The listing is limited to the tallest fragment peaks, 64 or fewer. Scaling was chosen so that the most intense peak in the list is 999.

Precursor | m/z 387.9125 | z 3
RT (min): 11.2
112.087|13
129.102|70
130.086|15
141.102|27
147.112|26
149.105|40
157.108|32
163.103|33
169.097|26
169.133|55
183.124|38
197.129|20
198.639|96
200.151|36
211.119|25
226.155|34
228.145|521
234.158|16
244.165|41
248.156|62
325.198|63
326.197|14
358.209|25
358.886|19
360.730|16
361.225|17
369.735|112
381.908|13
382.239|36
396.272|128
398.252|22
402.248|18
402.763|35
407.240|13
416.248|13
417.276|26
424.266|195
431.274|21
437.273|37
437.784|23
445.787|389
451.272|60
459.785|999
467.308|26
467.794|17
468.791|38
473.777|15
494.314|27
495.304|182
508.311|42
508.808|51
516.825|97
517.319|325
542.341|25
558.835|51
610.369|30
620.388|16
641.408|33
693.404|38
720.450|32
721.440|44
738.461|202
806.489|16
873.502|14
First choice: RPLGAAPVPKR
Reliability: low
Observed mass: 1160.716 Da
Identified fragments: 738.461 -> y_7 | 424.266 -> b_4 | 495.304 -> b_5 | 396.272 -> a_4 | 369.735 -> y_7++ | 248.156 -> b_5++ | 721.440 -> y_7-NH3 | 382.239 -> p-NH3+++ | 157.108 -> y_1-H2O | 467.308 -> a_5 | 361.225 -> y_7-NH3++ | 112.087 -> immonium R-NH3 | 407.240 -> b_4-NH3 | 381.908 -> p-H2O+++

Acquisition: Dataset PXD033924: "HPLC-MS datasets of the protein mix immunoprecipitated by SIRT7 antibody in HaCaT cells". The biological material was derived from Homo sapiens. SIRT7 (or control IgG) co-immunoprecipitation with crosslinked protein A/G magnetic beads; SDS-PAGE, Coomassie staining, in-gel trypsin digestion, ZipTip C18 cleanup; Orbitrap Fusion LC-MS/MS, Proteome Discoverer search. Sample details: strain: HaCaT; material: keratinocyte cell lysate; medium: DMEM with 10% fetal bovine serum. The protease here was trypsin. Instrument: Orbitrap Fusion; fragmentation: HCD.